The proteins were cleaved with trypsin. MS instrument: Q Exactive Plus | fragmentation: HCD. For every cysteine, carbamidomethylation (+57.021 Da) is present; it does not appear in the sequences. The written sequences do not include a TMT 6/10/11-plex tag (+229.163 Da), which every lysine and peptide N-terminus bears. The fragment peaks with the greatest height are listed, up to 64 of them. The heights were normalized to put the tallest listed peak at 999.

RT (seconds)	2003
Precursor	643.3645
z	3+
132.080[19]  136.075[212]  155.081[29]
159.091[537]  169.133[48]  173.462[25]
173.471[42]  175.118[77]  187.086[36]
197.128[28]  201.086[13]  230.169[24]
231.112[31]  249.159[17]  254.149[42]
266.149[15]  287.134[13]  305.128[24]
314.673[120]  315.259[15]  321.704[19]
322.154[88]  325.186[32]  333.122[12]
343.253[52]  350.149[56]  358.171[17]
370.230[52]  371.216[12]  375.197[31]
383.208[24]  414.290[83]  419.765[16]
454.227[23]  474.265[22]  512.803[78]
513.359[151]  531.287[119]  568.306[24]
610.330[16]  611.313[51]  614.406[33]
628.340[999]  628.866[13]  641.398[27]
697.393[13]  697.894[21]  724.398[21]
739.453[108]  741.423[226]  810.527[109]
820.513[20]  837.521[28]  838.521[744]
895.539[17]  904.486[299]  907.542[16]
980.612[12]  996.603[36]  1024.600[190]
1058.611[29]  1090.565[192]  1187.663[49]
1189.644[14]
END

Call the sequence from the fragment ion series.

With a charge of 3+, the precursor at m/z 643.3645 amounts to 1927.072 Da as a neutral molecule.

In the y series, reading runs from the C-terminus and begins at water plus a proton (19.018):
y1 175.118: +156.100 = R
y3 375.197: +200.079 = a gap, perhaps A + E
y4 474.265: +99.068 = V
y5 531.287: +57.022 = G
y6 628.340: +97.053 = P
y7 741.423: +113.083 = L/I
y8 904.486: +163.063 = Y
y9 1090.565: +186.079 = W
Last y ion to MH+: 837.51 = a gap that this step does not resolve

We read the b series from the N-terminus, starting from a proton (1.007):
b1 343.253: +342.246 = L/I with the terminal +229.16
b2 414.290: +71.037 = A
b3 513.359: +99.069 = V
b5 739.453: +226.094 = a gap, perhaps E + P
b6 838.521: +99.068 = V
b7 1024.600: +186.079 = W
b8 1187.663: +163.063 = Y

These steps get as far as LAV(226.094 Da)VWYLPGV(200.079 Da)R, leaving the gaps open. Each L may be isoleucine.

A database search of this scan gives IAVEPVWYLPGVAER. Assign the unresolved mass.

EP accounts for the 226.094 gap (calc. 226.095).
AE accounts for the 200.079 gap (calc. 200.080).
The peptide's calculated mass is 1927.077 Da.

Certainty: 99%
Assigned peaks: 136.08 immonium Y, 155.08 int(PG), 159.09 immonium W, 169.13 int(PV-CO), 175.12 y1, 197.13 int(PV), 201.09 int(AE), 230.17 tag ion, 254.15 int(PGV), 266.15 y5²⁺, 287.13 y2-NH3, 314.67 y6²⁺, 315.26 a1, 322.15 int(WY-CO), 325.19 int(PGVA), 343.25 b1, 350.15 int(WY), 358.17 y3-NH3, 371.22 y7²⁺, 375.20 y3, 383.21 int(PVW), 414.29 b2, 454.23 int(PGVAE), 474.27 y4, 513.36 b3, 531.29 y5, 610.33 y6-H2O, 611.31 y6-NH3, 628.34 y6, 724.40 y7-NH3, 739.45 b5, 741.42 y7, 810.53 a6, 820.51 b6-H2O, 838.52 b6, 904.49 y8, 996.60 a7, 1024.60 b7, 1090.57 y9, 1187.66 b8